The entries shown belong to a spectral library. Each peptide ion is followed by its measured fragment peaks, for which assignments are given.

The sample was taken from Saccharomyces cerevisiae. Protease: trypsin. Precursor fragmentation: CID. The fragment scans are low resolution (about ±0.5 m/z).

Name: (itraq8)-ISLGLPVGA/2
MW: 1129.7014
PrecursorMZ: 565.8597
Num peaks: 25
168.9 16
197.0 37
254.0 28
343.1 652 y4
344.0 40
418.3 16
443.2 79
451.2 38
452.2 10
459.7 10
492.7 403
501.6 33
513.1 12
521.2 172
538.2 17
556.7 85 precursor-H2O²⁺
557.7 12
558.3 12
618.1 14
675.4 13 b4
680.2 22
713.3 14
787.3 22
788.5 999 b5
790.7 12
Estimated confidence: 98%

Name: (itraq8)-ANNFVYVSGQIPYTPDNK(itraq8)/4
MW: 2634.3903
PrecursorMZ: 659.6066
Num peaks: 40
376.3 155 b1
389.3 999 y4²⁺
425.8 371
451.3 142 y1
507.5 405
556.9 571
557.7 218
569.7 540
570.6 462
600.5 508
601.3 152
615.0 117
626.4 161 y8²⁺
634.4 158
651.0 108
690.6 141 y9²⁺
705.3 143
710.5 142
718.9 480 y10²⁺
719.8 143
749.8 828 b11²⁺
751.3 121 b4
753.4 154
762.4 486 y11²⁺
763.4 253
764.2 212
812.4 130 y12²⁺
850.4 224 b5
851.4 123 b5 M+1
875.1 127
893.4 184 y13²⁺
894.1 348
900.3 120
909.4 582
910.7 382
911.5 273
912.4 486
923.5 226
930.2 339 b14²⁺
931.1 229
Estimated confidence: 99%

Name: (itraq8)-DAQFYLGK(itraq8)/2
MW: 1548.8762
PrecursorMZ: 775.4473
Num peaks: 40
305.2 168
420.2 999 b1
451.2 238 y1
508.3 849 y2
591.1 169 a3
613.5 170
619.4 437 b3
621.4 387 y3
646.3 170
662.3 186
723.1 203
729.3 138
741.3 289
743.3 200
766.3 234
784.2 232 y4
822.9 172
890.5 163
901.3 229
929.3 586 b5
931.5 368 y5
957.1 164
982.3 167
1042.5 610 b6
1043.5 142 b6 M+1
1082.5 212 b7-NH3
1085.0 148
1098.7 155
1099.6 249 b7
1130.6 636 y7
1317.6 146
1320.7 179
1388.6 469
1389.5 569
1390.6 267
1391.6 200
1392.5 409
1393.7 473
1394.7 671
1395.7 421
Estimated confidence: 99%

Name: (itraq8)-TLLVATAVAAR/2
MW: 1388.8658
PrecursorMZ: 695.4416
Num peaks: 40
232.0 208
350.1 200
366.1 191
406.0 371 b1
443.3 432
559.0 193
562.2 207
570.1 190 y6-H2O
597.2 182
620.4 338
632.2 254 b3
636.9 276
659.1 432 y7
669.1 585
673.2 911
676.9 371
679.2 185
686.3 846 precursor-H2O²⁺
740.5 346
757.6 263
760.8 375
781.4 230
793.3 199
856.1 494
871.6 668 y9
895.3 183
921.2 202
942.1 184
984.6 192 y10
1073.6 296 b8
1160.4 229
1214.6 431
1228.5 691
1229.8 542
1230.5 462
1232.6 711
1233.6 806
1234.5 999
1235.5 772
1260.8 232
Estimated confidence: 98%